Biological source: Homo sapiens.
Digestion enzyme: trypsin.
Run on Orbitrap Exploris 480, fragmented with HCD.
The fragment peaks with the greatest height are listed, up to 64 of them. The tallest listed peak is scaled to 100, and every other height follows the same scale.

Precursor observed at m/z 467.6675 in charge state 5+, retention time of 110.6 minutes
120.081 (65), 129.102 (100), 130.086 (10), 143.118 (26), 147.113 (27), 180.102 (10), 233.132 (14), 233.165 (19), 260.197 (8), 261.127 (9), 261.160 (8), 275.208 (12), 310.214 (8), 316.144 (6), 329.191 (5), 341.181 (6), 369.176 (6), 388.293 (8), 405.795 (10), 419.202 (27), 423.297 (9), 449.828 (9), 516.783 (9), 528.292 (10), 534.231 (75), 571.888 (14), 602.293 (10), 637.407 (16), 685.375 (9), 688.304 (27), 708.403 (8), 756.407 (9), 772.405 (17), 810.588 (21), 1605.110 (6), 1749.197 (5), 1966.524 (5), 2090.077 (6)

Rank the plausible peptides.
{"RFDDPGLM[Oxidation]LMGFKPLVLLKK": "highly likely, 95%"}

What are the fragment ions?
ion	m/z
immonium F	120.081
y1-H2O	129.102
y1-NH3	130.086
y1	147.113
internal-LM[Oxidation]-CO	233.132
internal-LM[Oxidation]	261.127
y2	275.208
internal-PLV	310.214
b5^2	316.144
y3	388.293
y7^2	405.795
b3	419.202
internal-PLVL	423.297
b4	534.231
y10^2	571.888
y11^2	637.407
b6	688.304
y7	810.588

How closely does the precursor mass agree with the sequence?
Against the calculated m/z of 467.6673, the error is +0.3 ppm.

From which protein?
X-ray repair cross-complementing protein 6 (XRCC6, P12956), residues 339 to 358.